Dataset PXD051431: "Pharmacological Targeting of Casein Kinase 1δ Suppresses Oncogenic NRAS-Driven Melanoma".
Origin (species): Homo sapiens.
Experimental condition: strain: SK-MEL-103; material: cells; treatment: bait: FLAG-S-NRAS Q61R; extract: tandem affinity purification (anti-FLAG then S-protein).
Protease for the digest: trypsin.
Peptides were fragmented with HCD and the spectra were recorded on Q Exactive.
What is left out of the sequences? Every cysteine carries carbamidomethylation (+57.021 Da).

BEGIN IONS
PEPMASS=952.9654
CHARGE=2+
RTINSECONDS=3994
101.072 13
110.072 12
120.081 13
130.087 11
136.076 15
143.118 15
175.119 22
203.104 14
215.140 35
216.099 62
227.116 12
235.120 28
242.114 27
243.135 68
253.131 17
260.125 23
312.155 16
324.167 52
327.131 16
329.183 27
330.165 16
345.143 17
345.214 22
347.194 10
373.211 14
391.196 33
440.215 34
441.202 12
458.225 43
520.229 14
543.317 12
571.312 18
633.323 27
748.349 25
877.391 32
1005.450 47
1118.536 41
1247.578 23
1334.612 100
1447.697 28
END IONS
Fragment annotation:
immonium Q: 101.072
y1+: 175.119
a2+: 215.140
int(SQ): 216.099
b2+: 243.135
b3-H2O+: 312.155
int(ESQ-H2O): 327.131
int(SQI): 329.183
b3+: 330.165
int(ESQ): 345.143
y3+: 391.196
b4-H2O+: 440.215
b4-NH3+: 441.202
b4+: 458.225
a5+: 543.317
b5+: 571.312
y5+: 633.323
y6+: 748.349
y7+: 877.391
y8+: 1005.450
y9+: 1118.536
y10+: 1247.578
y11+: 1334.612
y12+: 1447.697
Possible peptides:
1. LESQISELQEDLESER (high)
Mods: none
Share of listed intensity explained: 72%
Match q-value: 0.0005
Species: Homo sapiens
Peptide ends: one end was not made by the enzyme